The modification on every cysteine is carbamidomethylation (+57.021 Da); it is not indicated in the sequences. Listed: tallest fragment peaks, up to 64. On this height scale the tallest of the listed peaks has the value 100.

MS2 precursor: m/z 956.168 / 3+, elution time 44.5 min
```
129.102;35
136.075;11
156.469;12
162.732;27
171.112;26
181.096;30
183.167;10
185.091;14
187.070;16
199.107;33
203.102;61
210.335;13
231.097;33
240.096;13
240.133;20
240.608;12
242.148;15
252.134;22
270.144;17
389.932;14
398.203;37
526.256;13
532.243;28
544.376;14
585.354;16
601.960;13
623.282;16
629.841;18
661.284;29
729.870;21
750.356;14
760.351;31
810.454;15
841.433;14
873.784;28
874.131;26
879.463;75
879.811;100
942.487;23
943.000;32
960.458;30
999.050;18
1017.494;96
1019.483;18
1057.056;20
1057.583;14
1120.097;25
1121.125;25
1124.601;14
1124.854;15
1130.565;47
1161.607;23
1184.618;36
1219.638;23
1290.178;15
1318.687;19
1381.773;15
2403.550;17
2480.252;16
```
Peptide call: TEPTAQQNLALQLAEKLGSLVENNER 90%
PTMs: none; Elemental formula: C121H204N36O44; Monoisotopic mass: 2865.4832 Da; Intensity explained: 43%; Measured neutral mass: 2865.482 Da; Order taken from the database: T1-E2, P3-T4, A5-Q6, Q7-N8, A10-L13, A14-E15, S19-L20, N23-R26
Labelled peaks:
```
129.102;35 "?"
136.075;11 "?"
156.469;12 "?"
162.732;27 "?"
171.112;26 "?"
181.096;30 "?"
183.167;10 "?"
185.091;14 "?"
187.070;16 "?"
199.107;33 "?"
203.102;61 "a2"
210.335;13 "?"
231.097;33 "b2"
240.096;13 "?"
240.133;20 "?"
240.608;12 "?"
242.148;15 "?"
252.134;22 "int. PTA-H2O"
270.144;17 "int. PTA"
389.932;14 "?"
398.203;37 "?"
526.256;13 "int. PTAQQ"
532.243;28 "y4"
544.376;14 "?"
585.354;16 "?"
601.960;13 "?"
623.282;16 "?"
629.841;18 "y11^2"
661.284;29 "y5"
729.870;21 "y13^2"
750.356;14 "?"
760.351;31 "y6"
810.454;15 "?"
841.433;14 "y15-H2O^2"
873.784;28 "?"
874.131;26 "?"
879.463;75 "y24^3"
879.811;100 "?"
942.487;23 "y17^2"
943.000;32 "?"
960.458;30 "y8"
999.050;18 "y18^2"
1017.494;96 "y9"
1019.483;18 "?"
1057.056;20 "?"
1057.583;14 "?"
1120.097;25 "y20^2"
1121.125;25 "?"
1124.601;14 "?"
1124.854;15 "?"
1130.565;47 "y10"
1161.607;23 "?"
1184.618;36 "?"
1219.638;23 "y22^2"
1290.178;15 "?"
1318.687;19 "y24^2"
1381.773;15 "?"
2403.550;17 "?"
2480.252;16 "?"
```

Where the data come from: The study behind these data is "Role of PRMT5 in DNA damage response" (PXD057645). The sample was taken from Homo sapiens. Sample conditions: treatment: untreated. Digestion protease: trypsin. The mass spectrometer used was Orbitrap Exploris 240, with HCD as the fragmentation method.